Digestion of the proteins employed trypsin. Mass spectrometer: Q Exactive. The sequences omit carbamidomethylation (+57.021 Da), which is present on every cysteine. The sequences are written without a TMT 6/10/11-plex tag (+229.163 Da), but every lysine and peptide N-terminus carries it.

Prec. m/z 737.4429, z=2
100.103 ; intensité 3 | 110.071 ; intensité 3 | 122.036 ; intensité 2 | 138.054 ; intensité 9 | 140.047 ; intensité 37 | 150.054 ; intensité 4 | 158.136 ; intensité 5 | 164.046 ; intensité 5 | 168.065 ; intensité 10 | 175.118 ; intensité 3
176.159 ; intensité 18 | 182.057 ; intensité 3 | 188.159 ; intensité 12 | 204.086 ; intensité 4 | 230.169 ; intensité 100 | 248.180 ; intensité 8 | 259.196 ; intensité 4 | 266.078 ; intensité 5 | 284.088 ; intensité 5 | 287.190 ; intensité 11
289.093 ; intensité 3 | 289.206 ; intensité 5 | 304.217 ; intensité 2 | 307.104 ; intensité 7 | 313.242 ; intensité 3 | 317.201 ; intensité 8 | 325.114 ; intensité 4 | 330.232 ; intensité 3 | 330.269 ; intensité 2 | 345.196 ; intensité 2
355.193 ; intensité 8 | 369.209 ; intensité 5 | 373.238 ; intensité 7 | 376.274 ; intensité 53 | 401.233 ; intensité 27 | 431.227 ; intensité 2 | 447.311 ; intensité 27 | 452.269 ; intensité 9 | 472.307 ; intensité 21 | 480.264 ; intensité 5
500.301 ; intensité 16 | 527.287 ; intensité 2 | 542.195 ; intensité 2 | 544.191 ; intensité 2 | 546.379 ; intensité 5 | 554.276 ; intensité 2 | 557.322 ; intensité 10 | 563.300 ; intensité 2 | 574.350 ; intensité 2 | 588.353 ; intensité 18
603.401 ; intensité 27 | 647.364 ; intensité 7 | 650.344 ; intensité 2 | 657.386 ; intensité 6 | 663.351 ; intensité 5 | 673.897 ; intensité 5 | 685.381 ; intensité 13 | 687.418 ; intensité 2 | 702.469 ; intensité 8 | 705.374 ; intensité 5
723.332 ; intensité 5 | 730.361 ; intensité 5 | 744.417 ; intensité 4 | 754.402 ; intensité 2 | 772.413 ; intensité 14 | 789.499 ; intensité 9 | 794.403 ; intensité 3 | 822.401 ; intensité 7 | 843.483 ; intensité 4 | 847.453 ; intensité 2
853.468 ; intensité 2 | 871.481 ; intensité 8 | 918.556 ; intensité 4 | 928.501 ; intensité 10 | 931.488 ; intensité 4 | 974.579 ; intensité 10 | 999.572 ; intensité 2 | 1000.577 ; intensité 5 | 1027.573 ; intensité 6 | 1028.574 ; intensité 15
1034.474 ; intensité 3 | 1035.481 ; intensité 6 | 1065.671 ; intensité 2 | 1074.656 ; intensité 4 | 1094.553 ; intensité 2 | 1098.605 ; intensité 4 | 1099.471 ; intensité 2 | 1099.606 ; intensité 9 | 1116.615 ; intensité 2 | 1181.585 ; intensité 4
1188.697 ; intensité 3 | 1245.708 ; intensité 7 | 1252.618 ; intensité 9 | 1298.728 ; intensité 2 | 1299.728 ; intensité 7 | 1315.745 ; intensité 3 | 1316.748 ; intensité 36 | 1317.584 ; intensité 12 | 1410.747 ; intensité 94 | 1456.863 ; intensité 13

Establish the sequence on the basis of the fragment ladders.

From precursor m/z 737.4429 and charge 2+, the neutral mass comes to 1472.871 Da.

Reading from the C-terminal end, the y series starts at water plus a proton (19.018):
y1 376.274: +357.256 = K(+229.16)
y2 447.311: +71.037 = A
y3 546.379: +99.068 = V
y4 603.401: +57.022 = G
y5 702.469: +99.068 = V
y6 789.499: +87.030 = S
y8 974.579: +185.080 = tentatively A + N, or G + Q, order unknown
MH+ exceeds the last y ion by 499.30, corresponding to tentatively N + R, after taking off the terminal +229.16, order unknown

b series (read from the N-terminus; start 1.007, a proton):
b1 287.190: +286.183 = G with the terminal +229.16
b2 401.233: +114.043 = N
b3 500.301: +99.068 = V
b4 557.322: +57.021 = G
b5 685.381: +128.059 = Q
b6 772.413: +87.032 = S
b7 871.481: +99.068 = V
b8 928.501: +57.020 = G
b9 1027.573: +99.072 = V
b10 1098.605: +71.032 = A
Step from the last b ion to MH+ less water: 357.26 = K(+229.16)

Result: GNVGQSVGVAK, 1472.872 Da (calculated).

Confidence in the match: confident
Peaks accounted for:
- 230.169: whole tag
- 259.196: a1
- 287.190: b1
- 373.238: a2
- 376.274: y1
- 401.233: b2
- 447.311: y2
- 472.307: a3
- 500.301: b3
- 546.379: y3
- 557.322: b4
- 603.401: y4
- 657.386: a5
- 685.381: b5
- 702.469: y5
- 744.417: a6
- 754.402: b6-H2O
- 772.413: b6
- 789.499: y6
- 843.483: a7
- 853.468: b7-H2O
- 871.481: b7
- 928.501: b8
- 974.579: y8
- 999.572: a9
- 1027.573: b9
- 1098.605: b10